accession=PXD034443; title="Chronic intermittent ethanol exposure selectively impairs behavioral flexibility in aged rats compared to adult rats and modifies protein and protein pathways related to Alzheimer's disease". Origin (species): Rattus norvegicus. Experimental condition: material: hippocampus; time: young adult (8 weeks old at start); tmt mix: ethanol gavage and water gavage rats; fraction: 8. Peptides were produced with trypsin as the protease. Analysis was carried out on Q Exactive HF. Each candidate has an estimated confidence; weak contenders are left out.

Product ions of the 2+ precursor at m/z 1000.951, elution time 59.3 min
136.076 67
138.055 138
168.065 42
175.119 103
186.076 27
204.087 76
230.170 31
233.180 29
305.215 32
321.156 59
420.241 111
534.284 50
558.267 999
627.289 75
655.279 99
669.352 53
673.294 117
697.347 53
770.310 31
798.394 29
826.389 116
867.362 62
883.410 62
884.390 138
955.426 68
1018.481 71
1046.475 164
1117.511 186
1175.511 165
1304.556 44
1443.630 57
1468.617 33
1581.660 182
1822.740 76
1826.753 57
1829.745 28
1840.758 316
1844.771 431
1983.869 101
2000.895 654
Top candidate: (tmtpro)-DNYEGYAPNDGYYR
How sure: 0.99
Alternative assignments: n/a
Modified residues: a TMTpro tag on the N-terminus
Chemical formula: C83[13C]7H122N20[15N]2O30
Matched intensity: 72%
Backbone bonds with an ion: 10 of 13
Protein: Synaptic vesicle glycoprotein 2B (Sv2b, Q63564)
Ion assignments: 558.267 (y4); 2000.895 (p); 1117.511 (b7); 1581.660 (y13); 1175.511 (y10); 1046.475 (b6); 884.390 (y7); 673.294 (y5); 826.389 (b4); 420.241 (b1); 175.119 (y1); 655.279 (y5-H2O); 1018.481 (a6); 955.426 (y8); 136.076 (imm Y); 867.362 (y7-NH3); 883.410 (b5); 321.156 (y2-NH3); 1443.630 (b10); 697.347 (b3); 669.352 (a3); 534.284 (b2); 1304.556 (y11); 305.215 (whole tag); 770.310 (y6-NH3); 798.394 (a4)